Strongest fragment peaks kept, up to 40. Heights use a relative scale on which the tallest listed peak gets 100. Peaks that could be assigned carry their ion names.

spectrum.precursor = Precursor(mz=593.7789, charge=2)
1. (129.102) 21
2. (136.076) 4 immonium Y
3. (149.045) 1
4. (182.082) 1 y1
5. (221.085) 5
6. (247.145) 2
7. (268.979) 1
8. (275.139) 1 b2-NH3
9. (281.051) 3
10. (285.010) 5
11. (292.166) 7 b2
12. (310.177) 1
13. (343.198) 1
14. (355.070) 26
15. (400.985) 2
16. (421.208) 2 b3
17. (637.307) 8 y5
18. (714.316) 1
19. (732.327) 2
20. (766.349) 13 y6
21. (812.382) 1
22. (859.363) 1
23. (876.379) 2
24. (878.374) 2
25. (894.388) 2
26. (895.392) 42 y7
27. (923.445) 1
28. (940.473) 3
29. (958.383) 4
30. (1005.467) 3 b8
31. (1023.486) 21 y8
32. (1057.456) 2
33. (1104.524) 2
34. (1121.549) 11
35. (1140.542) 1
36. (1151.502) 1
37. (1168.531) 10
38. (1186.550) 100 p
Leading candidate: YKEEGNQRY 99%
Calculated monoisotopic mass: 1185.5415 Da
Backbone bonds with an ion: 5 of 8
Protein match: Tetratricopeptide repeat protein 9C (TTC9C, Q8N5M4)
Species: Homo sapiens
Measured neutral mass: 1185.543 Da
Order not shown by the fragments: G5-R8
Looks chimeric with: KVDEEQM[+15.9949]KY [z=2] - y2 310.177, b3 343.198, y5 714.316, b7 876.379, y7 958.383, y8 1057.456

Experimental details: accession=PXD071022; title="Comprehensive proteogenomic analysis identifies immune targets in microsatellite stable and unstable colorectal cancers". Derived from Homo sapiens. The sample: material: primary tumor tissue (colon); clinical group: colorectal adenocarcinoma; extract: HLA class I peptides (W6/32 immunoprecipitation). The analysis was done without digesting the sample with a protease. MS used: Orbitrap Ascend.